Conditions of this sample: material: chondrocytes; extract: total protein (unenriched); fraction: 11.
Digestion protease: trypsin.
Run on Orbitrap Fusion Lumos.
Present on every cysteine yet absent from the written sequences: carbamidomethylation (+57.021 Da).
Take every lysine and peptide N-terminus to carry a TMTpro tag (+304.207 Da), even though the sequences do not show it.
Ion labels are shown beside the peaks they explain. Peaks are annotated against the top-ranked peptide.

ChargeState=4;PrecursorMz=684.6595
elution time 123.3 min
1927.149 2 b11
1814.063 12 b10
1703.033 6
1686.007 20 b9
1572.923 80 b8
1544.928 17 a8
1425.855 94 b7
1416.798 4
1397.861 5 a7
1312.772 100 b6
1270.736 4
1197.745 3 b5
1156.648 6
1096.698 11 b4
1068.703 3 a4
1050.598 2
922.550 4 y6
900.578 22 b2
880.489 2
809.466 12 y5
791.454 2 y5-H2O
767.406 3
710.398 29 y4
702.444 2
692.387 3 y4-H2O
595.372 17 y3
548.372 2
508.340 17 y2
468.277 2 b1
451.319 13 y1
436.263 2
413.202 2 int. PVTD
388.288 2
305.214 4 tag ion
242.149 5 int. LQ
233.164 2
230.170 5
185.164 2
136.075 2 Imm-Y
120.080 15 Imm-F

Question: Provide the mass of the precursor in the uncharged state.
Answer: 2734.609 Da; that is (m/z − 1.00728) times 4.

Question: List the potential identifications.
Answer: YKPVTDLFLQLVDSGK (99%)

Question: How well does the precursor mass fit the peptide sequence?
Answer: Theory gives m/z 684.6595; the error is then -0.1 ppm.

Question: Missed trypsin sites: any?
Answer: No, none.

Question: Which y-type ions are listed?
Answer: y1, y2, y3, y4, y5 and y6.